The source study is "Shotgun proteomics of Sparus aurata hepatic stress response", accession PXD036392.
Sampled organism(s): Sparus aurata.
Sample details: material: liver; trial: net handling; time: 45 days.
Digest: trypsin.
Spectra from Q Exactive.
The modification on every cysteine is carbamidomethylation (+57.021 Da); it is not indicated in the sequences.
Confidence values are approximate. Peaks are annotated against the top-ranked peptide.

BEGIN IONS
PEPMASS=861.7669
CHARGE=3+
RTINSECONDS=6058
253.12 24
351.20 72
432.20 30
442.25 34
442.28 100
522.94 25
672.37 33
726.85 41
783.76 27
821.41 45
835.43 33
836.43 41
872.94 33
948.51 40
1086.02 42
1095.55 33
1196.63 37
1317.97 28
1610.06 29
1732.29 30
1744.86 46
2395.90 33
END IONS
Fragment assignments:
ion	m/z
y4	442.28
y6	672.37
b9-H2O	821.41
y7	835.43
y15²⁺	872.94
y8	948.51
y20-NH3²⁺	1086.02
y10	1196.63
y15	1744.86
Putative IDs:
1. QPGIGGEVTPHQDATFLYTEPLGR [good]
Precursor error: +0.9 ppm; Explained intensity: 48%; Bond coverage: 6 of 23; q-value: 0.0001